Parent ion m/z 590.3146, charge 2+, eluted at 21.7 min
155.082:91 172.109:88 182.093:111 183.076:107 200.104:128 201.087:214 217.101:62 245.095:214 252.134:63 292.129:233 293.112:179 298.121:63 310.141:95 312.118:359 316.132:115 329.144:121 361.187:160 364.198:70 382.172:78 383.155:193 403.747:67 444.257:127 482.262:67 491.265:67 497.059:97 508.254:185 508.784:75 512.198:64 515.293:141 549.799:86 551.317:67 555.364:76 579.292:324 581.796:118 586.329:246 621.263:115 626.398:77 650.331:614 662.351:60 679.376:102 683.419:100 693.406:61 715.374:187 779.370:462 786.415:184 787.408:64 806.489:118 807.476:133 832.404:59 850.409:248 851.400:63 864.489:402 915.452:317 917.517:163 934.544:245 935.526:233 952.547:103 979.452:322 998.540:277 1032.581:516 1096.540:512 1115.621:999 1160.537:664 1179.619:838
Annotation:
217.101	a2
245.095	b2
252.134	b3-CH4SO
292.129	y2-H2O
293.112	y2-NH3
298.121	b3-H2O
310.141	y2
316.132	b3
491.265	b9-NH3(2+)
551.317	y4
581.796	parent-NH3(2+)
662.351	y5-NH3
679.376	y5
693.406	b7-CH4SO
806.489	b8-CH4SO
807.476	y6
864.489	y7
934.544	b9-CH4SO
935.526	y8
998.540	b9
1032.581	y9
1179.619	parent
Call: M(ox)PAGKQKLQY
Probability: 99%
Chemical formula: C52H86N14O15S | Matched intensity: 33% | From protein: Splicing factor 3A subunit 1 (SF3A1, Q15459) | Organism: Homo sapiens | Observed mass: 1178.615 Da

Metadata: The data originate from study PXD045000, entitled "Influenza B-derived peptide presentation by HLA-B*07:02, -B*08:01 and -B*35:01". Source organism: Homo sapiens. Recorded for this sample: strain: C1R.B*35:01; material: B-lymphoblastoid cells; genotype: transfected with HLA-B*35:01; treatment: uninfected; extract: HLA class I peptides immunopurified with W6/32 antibody; fraction: pool 1. Undigested sample; no protease applied. MS instrument: Q Exactive.